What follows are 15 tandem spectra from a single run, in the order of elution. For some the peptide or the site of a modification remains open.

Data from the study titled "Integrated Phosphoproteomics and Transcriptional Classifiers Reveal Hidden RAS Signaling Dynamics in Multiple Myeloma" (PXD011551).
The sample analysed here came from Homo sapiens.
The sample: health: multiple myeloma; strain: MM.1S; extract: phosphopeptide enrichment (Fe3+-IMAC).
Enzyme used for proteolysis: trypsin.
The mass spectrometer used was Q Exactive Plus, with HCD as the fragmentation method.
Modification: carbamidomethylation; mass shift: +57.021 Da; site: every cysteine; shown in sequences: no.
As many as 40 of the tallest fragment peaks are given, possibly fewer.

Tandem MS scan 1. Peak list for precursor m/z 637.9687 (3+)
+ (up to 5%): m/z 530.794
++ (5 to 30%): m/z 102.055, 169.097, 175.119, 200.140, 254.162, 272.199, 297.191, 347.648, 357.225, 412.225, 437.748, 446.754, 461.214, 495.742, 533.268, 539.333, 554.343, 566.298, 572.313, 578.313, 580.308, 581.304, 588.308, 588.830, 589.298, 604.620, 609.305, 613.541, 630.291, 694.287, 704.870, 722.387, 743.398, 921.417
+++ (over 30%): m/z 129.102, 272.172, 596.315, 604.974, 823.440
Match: ISRKS[Phospho]PGDPAKPASS[Phospho]PR at M+1 [favoured, 80%] / ISRKS[Phospho]PGDPAKPAS[Phospho]SPR at M+1 [outside chance, 5%]
Too few site-determining ions to place the modification firmly.
Fragment ions, taking the likeliest candidate:
| m/z | ion |
|---|---|
| 169.097 | internal PA |
| 175.119 | y(1) |
| 200.140 | internal AK |
| 254.162 | y(2)-H2O |
| 272.172 | y(2) |
| 297.191 | internal PAK |
| 347.648 | y(6)^2+ |
| 357.225 | b(3) |
| 412.225 | b(8)-H3PO4^2+ |
| 446.754 | y(9)-H3PO4^2+ |
| 461.214 | b(8)^2+ |
| 495.742 | y(9)^2+ |
| 554.343 | b(5)-H3PO4 |
| 581.304 | y(12)-H3PO4^2+ |
| 596.315 | y(6)-H3PO4 |
| 604.974 | parent-H3PO4^3+ |
| 609.305 | b(11)^2+ |
| 630.291 | y(12)^2+ |
| 694.287 | y(6) |
| 823.440 | b(8)-H3PO4 |
| 921.417 | b(8) |

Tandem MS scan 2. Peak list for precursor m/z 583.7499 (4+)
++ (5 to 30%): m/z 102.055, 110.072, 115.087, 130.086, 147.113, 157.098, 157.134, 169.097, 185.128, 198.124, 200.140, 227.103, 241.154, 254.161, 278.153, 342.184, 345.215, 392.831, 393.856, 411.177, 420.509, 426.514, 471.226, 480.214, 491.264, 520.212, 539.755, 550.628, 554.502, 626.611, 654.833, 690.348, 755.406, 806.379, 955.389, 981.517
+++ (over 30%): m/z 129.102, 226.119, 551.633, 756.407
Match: RRVS[Phospho]SDEEHTVDSCISDMK at M+1 [favoured, 80%] / RRVSS[Phospho]DEEHTVDSCISDMK at M+1 [outside chance, 15%]
Too few site-determining ions to place the modification firmly.
Fragment ions, taking the likeliest candidate:
| m/z | ion |
|---|---|
| 102.055 | Imm-E |
| 110.072 | Imm-H |
| 129.102 | y(1)-H2O |
| 130.086 | y(1)-NH3 |
| 147.113 | y(1) |
| 241.154 | b(4)-H3PO4^2+ |
| 278.153 | y(2) |
| 342.184 | b(6)-H3PO4^2+ |
| 392.831 | b(9)^3+ |
| 426.514 | b(10)^3+ |
| 471.226 | b(8)-H3PO4^2+ |
| 480.214 | y(4) |
| 520.212 | b(8)^2+ |
| 539.755 | b(9)-H3PO4^2+ |
| 955.389 | y(8) |

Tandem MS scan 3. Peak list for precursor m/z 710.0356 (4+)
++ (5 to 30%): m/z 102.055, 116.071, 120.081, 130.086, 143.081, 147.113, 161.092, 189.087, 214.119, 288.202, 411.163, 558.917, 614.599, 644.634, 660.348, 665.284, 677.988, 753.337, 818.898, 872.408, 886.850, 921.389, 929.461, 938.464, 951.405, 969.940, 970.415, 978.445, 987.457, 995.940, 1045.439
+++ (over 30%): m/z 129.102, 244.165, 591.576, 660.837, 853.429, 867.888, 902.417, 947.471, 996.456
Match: VNFS[Phospho]EEGETEEDDQDSSHSSVTTVK at M+1 [outside chance, 20%] / VNFSEEGET[Phospho]EEDDQDSSHSSVTTVK at M+1 [outside chance, 10%] / VNFSEEGETEEDDQDSSHSS[Phospho]VTTVK at M+1 [outside chance, 5%]
Too few site-determining ions to place the modification firmly.
Fragment ions, taking the likeliest candidate:
| m/z | ion |
|---|---|
| 102.055 | Imm-E |
| 120.081 | Imm-F |
| 129.102 | y(1)-H2O |
| 130.086 | y(1)-NH3 |
| 147.113 | y(1) |
| 214.119 | b(2) |
| 665.284 | y(18)^3+ |
| 753.337 | y(14)^2+ |

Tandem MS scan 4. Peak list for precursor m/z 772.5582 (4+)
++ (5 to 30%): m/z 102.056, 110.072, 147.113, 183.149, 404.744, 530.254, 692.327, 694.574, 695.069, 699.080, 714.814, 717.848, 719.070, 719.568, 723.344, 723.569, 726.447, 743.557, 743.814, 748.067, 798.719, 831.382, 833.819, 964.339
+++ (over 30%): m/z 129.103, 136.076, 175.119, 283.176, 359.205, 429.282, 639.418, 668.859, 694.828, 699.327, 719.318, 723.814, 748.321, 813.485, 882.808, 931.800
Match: GRLDSS[Phospho]EMDHS[Phospho]ENEDYTM[Oxidation]SSPLPGKK at M+1 [outside chance, 35%] / GRLDS[Phospho]S[Phospho]EMDHSENEDYTM[Oxidation]SSPLPGKK at M+1 [outside chance, 25%] / GRLDS[Phospho]SEMDHS[Phospho]ENEDYTM[Oxidation]SSPLPGKK at M+1 [outside chance, 25%]
Too few site-determining ions to place the modification firmly.
Fragment ions, taking the likeliest candidate:
| m/z | ion |
|---|---|
| 102.056 | Imm-E |
| 110.072 | Imm-H |
| 129.103 | y(1)-H2O |
| 136.076 | Imm-Y |
| 147.113 | y(1) |
| 283.176 | internal PGK |
| 429.282 | y(4) |
| 639.418 | y(6) |
| 726.447 | y(7) |
| 813.485 | y(8) |
| 882.808 | b(15)-H3PO4^2+ |
| 931.800 | b(15)^2+ |
| 964.339 | b(16)-H3PO4^2+ |

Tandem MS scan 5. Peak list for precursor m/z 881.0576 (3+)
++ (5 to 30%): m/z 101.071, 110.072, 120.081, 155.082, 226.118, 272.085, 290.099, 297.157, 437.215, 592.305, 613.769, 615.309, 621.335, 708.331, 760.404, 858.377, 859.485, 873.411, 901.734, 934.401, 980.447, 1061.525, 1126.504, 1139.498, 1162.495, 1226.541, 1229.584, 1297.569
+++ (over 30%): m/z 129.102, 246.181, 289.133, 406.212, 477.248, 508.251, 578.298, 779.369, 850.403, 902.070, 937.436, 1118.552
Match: not identified

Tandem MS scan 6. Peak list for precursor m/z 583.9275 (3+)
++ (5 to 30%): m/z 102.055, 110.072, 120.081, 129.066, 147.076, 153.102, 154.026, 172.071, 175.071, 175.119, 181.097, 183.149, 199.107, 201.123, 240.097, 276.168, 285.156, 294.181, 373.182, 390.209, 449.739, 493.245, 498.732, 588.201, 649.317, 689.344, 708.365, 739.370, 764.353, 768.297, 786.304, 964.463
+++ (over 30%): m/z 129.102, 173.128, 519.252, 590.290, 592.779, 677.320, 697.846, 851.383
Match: TTNVRQTY[Phospho]DDGAATR at M+1 [outside chance, 25%] / TTNVRQT[Phospho]YDDGAATR at M+1 [outside chance, 10%] / TT[Phospho]NVRQTYDDGAATR at M+1 [outside chance, 10%] / T[Phospho]TNVRQTYDDGAATR at M+1 [outside chance, 5%]
Too few site-determining ions to place the modification firmly.
Fragment ions, taking the likeliest candidate:
| m/z | ion |
|---|---|
| 175.119 | y(1) |
| 276.168 | y(2) |
| 590.290 | y(6) |

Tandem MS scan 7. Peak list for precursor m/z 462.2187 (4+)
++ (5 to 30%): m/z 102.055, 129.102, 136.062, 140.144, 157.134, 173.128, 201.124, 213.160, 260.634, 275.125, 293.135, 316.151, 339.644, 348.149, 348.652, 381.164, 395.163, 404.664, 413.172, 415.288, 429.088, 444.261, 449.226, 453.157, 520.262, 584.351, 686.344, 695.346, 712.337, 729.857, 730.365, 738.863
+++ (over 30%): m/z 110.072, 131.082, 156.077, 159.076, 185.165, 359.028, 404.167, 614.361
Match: unassigned

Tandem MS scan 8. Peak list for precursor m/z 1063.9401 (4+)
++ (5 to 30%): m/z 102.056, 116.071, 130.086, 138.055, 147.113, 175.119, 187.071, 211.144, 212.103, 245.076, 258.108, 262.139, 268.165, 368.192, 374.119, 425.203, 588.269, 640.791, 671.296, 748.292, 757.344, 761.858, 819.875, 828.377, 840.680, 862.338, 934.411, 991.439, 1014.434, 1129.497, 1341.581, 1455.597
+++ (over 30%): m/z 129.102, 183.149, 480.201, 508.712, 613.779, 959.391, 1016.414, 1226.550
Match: QEKPVNGEDKGDSGVDTQNS[Phospho]EGNADEEDPLGPNCYYDK at M+2 [outside chance, 35%] / QEKPVNGEDKGDS[Phospho]GVDTQNSEGNADEEDPLGPNCYYDK at M+2 [outside chance, 30%] / QEKPVNGEDKGDSGVDT[Phospho]QNSEGNADEEDPLGPNCYYDK at M+2 [outside chance, 15%]
Too few site-determining ions to place the modification firmly.
Fragment ions, taking the likeliest candidate:
| m/z | ion |
|---|---|
| 102.056 | Imm-E |
| 129.102 | y(1)-H2O |
| 130.086 | y(1)-NH3 |
| 147.113 | y(1) |
| 183.149 | internal PL-CO |
| 187.071 | internal GE |
| 211.144 | internal PL |
| 212.103 | internal PN |
| 245.076 | internal ED |
| 258.108 | b(2) |
| 262.139 | y(2) |
| 268.165 | internal PLG |
| 368.192 | b(3)-H2O |
| 374.119 | internal DEE |
| 425.203 | y(3) |
| 480.201 | y(7)^2+ |
| 508.712 | y(8)^2+ |
| 588.269 | y(4) |
| 613.779 | y(10)^2+ |
| 640.791 | b(12)-NH3^2+ |
| 671.296 | y(11)^2+ |
| 748.292 | y(5) |
| 761.858 | b(15)-H2O^2+ |
| 819.875 | b(16)-NH3^2+ |
| 828.377 | b(16)^2+ |
| 862.338 | y(6) |
| 934.411 | b(18)-NH3^2+ |
| 959.391 | y(7) |
| 991.439 | b(19)-NH3^2+ |
| 1016.414 | y(8) |
| 1129.497 | y(9) |
| 1226.550 | y(10) |
| 1341.581 | y(11) |
| 1455.597 | b(27)^2+ |

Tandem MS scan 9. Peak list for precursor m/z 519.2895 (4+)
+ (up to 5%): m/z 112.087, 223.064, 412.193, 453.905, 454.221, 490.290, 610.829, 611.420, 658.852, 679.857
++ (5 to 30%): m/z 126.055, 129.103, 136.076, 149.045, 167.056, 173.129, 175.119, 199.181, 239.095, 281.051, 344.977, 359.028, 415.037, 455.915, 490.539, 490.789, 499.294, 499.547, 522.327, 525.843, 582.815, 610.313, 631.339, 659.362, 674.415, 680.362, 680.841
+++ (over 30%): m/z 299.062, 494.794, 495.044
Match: no confident match

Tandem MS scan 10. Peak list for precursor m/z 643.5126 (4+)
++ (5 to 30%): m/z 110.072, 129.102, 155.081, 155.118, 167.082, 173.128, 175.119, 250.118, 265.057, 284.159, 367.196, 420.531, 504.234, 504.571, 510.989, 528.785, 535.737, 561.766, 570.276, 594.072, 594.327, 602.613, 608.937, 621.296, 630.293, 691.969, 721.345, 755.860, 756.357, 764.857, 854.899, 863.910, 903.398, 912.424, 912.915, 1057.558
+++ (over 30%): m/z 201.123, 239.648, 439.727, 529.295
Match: LSTT[Phospho]PS[Phospho]PTSS[Phospho]LHEDGVEDFRR [uncertain, 50%] / LST[Phospho]TPS[Phospho]PTSS[Phospho]LHEDGVEDFRR [outside chance, 20%] / LST[Phospho]T[Phospho]PSPTSS[Phospho]LHEDGVEDFRR [outside chance, 10%]
Too few site-determining ions to place the modification firmly.
Fragment ions, taking the likeliest candidate:
| m/z | ion |
|---|---|
| 110.072 | Imm-H |
| 173.128 | a(2) |
| 175.119 | y(1) |
| 201.123 | b(2) |
| 239.648 | y(3)^2+ |
| 265.057 | internal PS[Phospho] |
| 284.159 | b(3)-H2O |
| 420.531 | y(10)^3+ |
| 439.727 | y(7)^2+ |
| 561.766 | y(9)^2+ |
| 608.937 | y(15)^3+ |
| 630.293 | y(10)^2+ |
| 721.345 | y(12)-H3PO4^2+ |
| 764.857 | y(13)-H3PO4^2+ |
| 863.910 | y(15)-H3PO4^2+ |

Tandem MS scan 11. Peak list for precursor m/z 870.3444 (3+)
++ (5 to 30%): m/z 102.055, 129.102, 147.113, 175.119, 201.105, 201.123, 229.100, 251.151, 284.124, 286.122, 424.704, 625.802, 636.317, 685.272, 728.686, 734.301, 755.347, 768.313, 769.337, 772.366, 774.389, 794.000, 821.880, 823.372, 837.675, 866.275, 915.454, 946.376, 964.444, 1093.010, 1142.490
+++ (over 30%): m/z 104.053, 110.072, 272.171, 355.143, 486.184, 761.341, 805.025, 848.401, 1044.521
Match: MPGMS[Phospho]PANPSLHS[Phospho]PVPDASHS[Phospho]PR [uncertain, 60%] / MPGMS[Phospho]PANPS[Phospho]LHSPVPDASHS[Phospho]PR [outside chance, 20%]
Too few site-determining ions to place the modification firmly.
Fragment ions, taking the likeliest candidate:
| m/z | ion |
|---|---|
| 104.053 | Imm-M |
| 110.072 | Imm-H |
| 175.119 | y(1) |
| 201.105 | a(2) |
| 201.123 | internal SL |
| 229.100 | b(2) |
| 251.151 | internal LH |
| 272.171 | y(2) |
| 284.124 | internal PDA |
| 286.122 | b(3) |
| 424.704 | y(8)-H3PO4^2+ |
| 486.184 | b(5)-H3PO4 |
| 636.317 | y(6)-H3PO4 |
| 685.272 | b(13)-H3PO4^2+ |
| 734.301 | y(6) |
| 768.313 | b(8)-H3PO4 |
| 823.372 | y(15)-H3PO4^2+ |
| 837.675 | parent-H3PO4^3+ |
| 848.401 | y(8)-H3PO4 |
| 946.376 | y(8) |
| 964.444 | y(18)-H3PO4^2+ |
| 1044.521 | y(10)-H3PO4 |
| 1142.490 | y(10) |

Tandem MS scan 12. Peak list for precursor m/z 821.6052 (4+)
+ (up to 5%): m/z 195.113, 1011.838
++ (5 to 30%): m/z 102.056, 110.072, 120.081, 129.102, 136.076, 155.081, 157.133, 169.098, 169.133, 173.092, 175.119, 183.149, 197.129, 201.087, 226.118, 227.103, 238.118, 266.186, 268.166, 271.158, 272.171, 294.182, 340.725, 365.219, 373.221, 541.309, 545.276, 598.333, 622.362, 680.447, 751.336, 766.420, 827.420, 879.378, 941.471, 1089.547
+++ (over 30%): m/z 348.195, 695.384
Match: AEPAS[Phospho]PDS[Phospho]PKGSS[Phospho]ETETEPPVALAPGPAPTR [outside chance, 20%] / AEPAS[Phospho]PDS[Phospho]PKGS[Phospho]SETETEPPVALAPGPAPTR [outside chance, 20%] / AEPAS[Phospho]PDS[Phospho]PKGSSETET[Phospho]EPPVALAPGPAPTR [outside chance, 10%] / AEPAS[Phospho]PDS[Phospho]PKGSSET[Phospho]ETEPPVALAPGPAPTR [outside chance, 10%]
Too few site-determining ions to place the modification firmly.
Fragment ions, taking the likeliest candidate:
| m/z | ion |
|---|---|
| 102.056 | Imm-E |
| 155.081 | internal PG |
| 169.098 | internal PA |
| 169.133 | internal PV-CO |
| 173.092 | a(2) |
| 175.119 | y(1) |
| 195.113 | internal PP |
| 197.129 | internal PV |
| 201.087 | b(2) |
| 226.118 | internal APG |
| 227.103 | internal EP |
| 268.166 | internal PVA |
| 271.158 | y(5)^2+ |
| 294.182 | internal PPV |
| 348.195 | y(7)^2+ |
| 365.219 | internal PPVA |
| 373.221 | y(3) |
| 541.309 | y(5) |
| 598.333 | y(6) |
| 622.362 | y(13)^2+ |
| 695.384 | y(7) |
| 766.420 | y(8) |
| 1011.838 | b(18)-H2O^2+ |

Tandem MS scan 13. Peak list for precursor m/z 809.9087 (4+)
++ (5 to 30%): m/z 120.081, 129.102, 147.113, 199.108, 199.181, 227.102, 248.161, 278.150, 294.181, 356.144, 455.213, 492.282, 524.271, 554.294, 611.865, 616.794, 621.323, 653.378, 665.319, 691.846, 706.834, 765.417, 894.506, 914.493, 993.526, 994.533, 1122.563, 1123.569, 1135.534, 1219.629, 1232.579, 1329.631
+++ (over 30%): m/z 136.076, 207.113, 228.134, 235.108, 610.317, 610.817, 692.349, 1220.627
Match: INLPDKNVPPPSIEPLT[Phospho]PPPQYDEVQEK at M+2 [favoured, 80%] / INLPDKNVPPPS[Phospho]IEPLTPPPQYDEVQEK at M+2 [outside chance, 10%]
Too few site-determining ions to place the modification firmly.
Fragment ions, taking the likeliest candidate:
| m/z | ion |
|---|---|
| 129.102 | y(1)-H2O |
| 136.076 | Imm-Y |
| 147.113 | y(1) |
| 228.134 | b(2) |
| 294.181 | internal VPP |
| 492.282 | internal PPPSI |
| 524.271 | internal PPSIE |
| 554.294 | internal PDKNV |
| 616.794 | y(10)^2+ |
| 621.323 | internal PPPSIE |
| 665.319 | y(11)^2+ |
| 706.834 | y(12)-H3PO4^2+ |
| 894.506 | b(8) |
| 1135.534 | y(9) |
| 1232.579 | y(10) |
| 1329.631 | y(11) |

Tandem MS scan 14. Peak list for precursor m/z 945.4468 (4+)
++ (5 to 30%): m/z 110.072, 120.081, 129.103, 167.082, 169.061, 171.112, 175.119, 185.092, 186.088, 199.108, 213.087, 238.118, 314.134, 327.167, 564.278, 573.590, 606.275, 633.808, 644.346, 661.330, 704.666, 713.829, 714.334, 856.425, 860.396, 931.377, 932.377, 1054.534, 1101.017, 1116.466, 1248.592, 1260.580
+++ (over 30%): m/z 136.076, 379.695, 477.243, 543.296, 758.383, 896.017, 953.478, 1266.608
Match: TPPEPRPSPEGDPS[Phospho]PPPPPMSALVPDTPPDTPPAMK at M+2 [favoured, 65%] / TPPEPRPS[Phospho]PEGDPSPPPPPMSALVPDTPPDTPPAMK at M+2 [outside chance, 20%]
Too few site-determining ions to place the modification firmly.
Fragment ions, taking the likeliest candidate:
| m/z | ion |
|---|---|
| 129.103 | y(1)-H2O |
| 167.082 | internal PS-H2O |
| 171.112 | a(2) |
| 185.092 | internal PS |
| 199.108 | b(2) |
| 213.087 | internal DP |
| 314.134 | internal SPE |
| 379.695 | b(7)-NH3^2+ |
| 477.243 | y(9)^2+ |
| 543.296 | y(5) |
| 564.278 | b(11)-H2O^2+ |
| 633.808 | y(12)^2+ |
| 644.346 | y(6) |
| 661.330 | b(6)-NH3 |
| 713.829 | b(14)-H3PO4^2+ |
| 714.334 | b(14)-H3PO4^2+ isotope |
| 758.383 | b(7)-NH3 |
| 856.425 | y(8) |
| 953.478 | y(9) |
| 1054.534 | y(10) |
| 1101.017 | b(22)-H3PO4^2+ |
| 1248.592 | y(12)-H2O |
| 1260.580 | b(12) |
| 1266.608 | y(12) |

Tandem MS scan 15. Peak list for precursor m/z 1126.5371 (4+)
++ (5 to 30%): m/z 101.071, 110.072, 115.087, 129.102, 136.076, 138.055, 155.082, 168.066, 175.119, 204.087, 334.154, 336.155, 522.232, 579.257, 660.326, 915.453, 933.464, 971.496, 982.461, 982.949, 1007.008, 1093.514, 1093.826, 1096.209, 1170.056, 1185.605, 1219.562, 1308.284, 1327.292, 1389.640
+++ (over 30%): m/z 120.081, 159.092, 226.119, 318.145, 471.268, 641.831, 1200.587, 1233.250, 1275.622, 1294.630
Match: STFWGPQPWEGRPPATGLVSWAEPEQRPEASVQFGS[Phospho]PQAR at M+2 [uncertain, 60%]
Fragment ions:
| m/z | ion |
|---|---|
| 101.071 | Imm-Q |
| 120.081 | Imm-F |
| 155.082 | internal GP |
| 159.092 | Imm-W |
| 175.119 | y(1) |
| 226.119 | internal PQ |
| 318.145 | b(3)-H2O |
| 334.154 | internal FW |
| 336.155 | b(3) |
| 471.268 | y(4) |
| 522.232 | b(4) |
| 579.257 | b(5) |
| 933.464 | y(17)-H3PO4^2+ |
| 971.496 | y(9)-H3PO4 |
| 982.461 | y(17)^2+ |
| 1170.056 | y(21)-H3PO4^2+ |
| 1233.250 | y(33)^3+ |
| 1308.284 | y(35)^3+ |
| 1327.292 | y(36)^3+ |